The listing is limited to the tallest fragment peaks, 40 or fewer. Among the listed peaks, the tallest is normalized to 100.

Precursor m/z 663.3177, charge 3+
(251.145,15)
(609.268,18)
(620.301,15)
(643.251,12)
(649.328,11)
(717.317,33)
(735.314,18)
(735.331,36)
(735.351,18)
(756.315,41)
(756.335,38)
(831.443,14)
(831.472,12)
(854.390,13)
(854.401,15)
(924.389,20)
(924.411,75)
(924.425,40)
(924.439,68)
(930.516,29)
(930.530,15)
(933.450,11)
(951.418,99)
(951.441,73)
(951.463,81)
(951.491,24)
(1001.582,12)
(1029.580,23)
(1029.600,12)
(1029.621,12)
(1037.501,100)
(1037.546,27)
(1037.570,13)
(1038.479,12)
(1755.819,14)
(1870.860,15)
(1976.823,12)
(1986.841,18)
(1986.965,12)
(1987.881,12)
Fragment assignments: 609.268: b5 | 620.301: internal PGSSYK | 756.335: b6 | 854.390: y8 | 924.425: b8 | 951.441: y9 | 1037.501: b9
Sequences that fit:
1) IHNEDFPALPGSSYKDPT [90%]
Modified residues: none | Calculated monoisotopic mass: 1986.9323 Da | Error: -0.5 ppm | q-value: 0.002 | Source protein: CCR4-NOT transcription complex subunit 2 (CNOT2, Q9NZN8) | Position in protein: 275-292 | Taxon: Homo sapiens | Observed mass: 1986.931 Da | Residues whose order the peaks leave open: I1-D5, P7-A8, G11-T18

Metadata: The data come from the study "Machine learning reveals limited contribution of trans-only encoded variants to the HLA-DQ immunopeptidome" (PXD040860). The sample originates from Homo sapiens. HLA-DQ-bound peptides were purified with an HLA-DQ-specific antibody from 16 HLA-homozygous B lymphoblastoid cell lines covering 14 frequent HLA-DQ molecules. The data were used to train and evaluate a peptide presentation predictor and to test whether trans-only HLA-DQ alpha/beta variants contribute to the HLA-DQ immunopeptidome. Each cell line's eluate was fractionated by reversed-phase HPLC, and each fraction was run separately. Experimental condition: run type: fraction series; strain: IHW09090; material: HLA-homozygous B lymphoblastoid cells; medium: RPMI with 15% fetal bovine serum and sodium pyruvate; extract: HLA-DQ-bound peptides (SPVL3 antibody affinity eluate); fraction: RP-HPLC fraction 20. No digest: the peptides were measured without adding a protease. Mass spectrometer used: TripleTOF 5600.